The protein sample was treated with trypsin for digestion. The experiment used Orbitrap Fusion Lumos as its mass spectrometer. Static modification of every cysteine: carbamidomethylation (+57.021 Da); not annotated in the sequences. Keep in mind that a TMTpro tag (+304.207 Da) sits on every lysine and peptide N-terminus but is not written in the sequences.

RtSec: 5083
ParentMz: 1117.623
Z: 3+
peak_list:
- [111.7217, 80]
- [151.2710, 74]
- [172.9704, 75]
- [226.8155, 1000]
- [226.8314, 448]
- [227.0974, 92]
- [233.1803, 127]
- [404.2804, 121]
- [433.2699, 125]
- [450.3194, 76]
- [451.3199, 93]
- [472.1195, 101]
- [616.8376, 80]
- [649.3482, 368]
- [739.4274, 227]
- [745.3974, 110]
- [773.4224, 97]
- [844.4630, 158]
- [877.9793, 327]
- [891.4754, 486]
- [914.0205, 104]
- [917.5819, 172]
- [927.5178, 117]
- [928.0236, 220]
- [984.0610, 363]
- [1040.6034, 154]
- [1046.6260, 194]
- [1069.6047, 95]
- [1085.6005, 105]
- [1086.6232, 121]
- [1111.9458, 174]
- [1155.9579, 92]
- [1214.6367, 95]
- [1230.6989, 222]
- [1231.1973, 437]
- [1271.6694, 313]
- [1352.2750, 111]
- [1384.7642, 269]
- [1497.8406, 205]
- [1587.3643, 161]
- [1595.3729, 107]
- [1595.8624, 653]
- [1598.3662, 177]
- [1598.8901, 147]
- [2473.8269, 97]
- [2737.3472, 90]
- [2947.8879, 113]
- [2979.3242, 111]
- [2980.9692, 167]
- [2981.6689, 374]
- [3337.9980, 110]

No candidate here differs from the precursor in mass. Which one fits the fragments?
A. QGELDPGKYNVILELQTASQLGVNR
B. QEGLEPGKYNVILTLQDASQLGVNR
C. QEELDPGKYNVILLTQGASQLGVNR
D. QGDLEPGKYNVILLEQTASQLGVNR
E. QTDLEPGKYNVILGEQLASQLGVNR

E. Matched b and y ion counts: 4 for A, 3 for B, 3 for C, 4 for D and 16 for E.

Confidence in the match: 99%
Identified fragments: 773.4224 y(7) | 844.4630 y(8) +A | 1085.6005 y(10) +QL | 1214.6367 y(11) +E | 1271.6694 y(12) +G | 1384.7642 y(13) +L | 1497.8406 y(14) +I | 1230.6989 y(20)²⁺ | 433.2699 b(1) +Q | 649.3482 b(3) +TD | 891.4754 b(5) +LE | 739.4274 b(8)²⁺ +PGK | 877.9793 b(10)²⁺ +YN | 927.5178 b(11)²⁺ +V | 984.0610 b(12)²⁺ +I | 1040.6034 b(13)²⁺ +L | 745.3974 b(4)-NH3 | 1111.9458 parent-NH3³⁺ | 928.0236 b(11)²⁺ M+1 | 1231.1973 y(20)²⁺ M+1